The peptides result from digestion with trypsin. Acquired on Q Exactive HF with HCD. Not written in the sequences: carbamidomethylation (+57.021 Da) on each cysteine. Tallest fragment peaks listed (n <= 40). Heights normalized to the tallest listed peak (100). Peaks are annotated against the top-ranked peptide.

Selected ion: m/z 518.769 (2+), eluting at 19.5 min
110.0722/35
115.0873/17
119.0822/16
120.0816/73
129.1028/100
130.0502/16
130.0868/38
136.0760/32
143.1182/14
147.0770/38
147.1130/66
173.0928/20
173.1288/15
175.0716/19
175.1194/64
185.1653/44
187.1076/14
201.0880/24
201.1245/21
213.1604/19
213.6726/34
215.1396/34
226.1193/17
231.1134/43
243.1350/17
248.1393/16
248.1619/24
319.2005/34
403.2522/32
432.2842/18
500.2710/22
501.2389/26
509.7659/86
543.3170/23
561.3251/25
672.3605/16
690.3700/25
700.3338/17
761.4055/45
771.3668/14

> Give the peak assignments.
129.1028: y1-H2O; 509.7659: precursor-H2O++; 120.0816: immonium F; 147.1130: y1; 761.4055: y7; 130.0868: y1-NH3; 319.2005: y3; 215.1396: int. EI-CO; 561.3251: y5; 690.3700: y6; 248.1619: y2; 201.0880: int. AE; 543.3170: y5-H2O; 173.0928: int. AT; 432.2842: y4; 243.1350: int. EI; 700.3338: b6-H2O; 672.3605: y6-H2O; 248.1393: a2; 771.3668: b7-H2O

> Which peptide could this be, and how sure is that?
QFAEEIATK (0.99)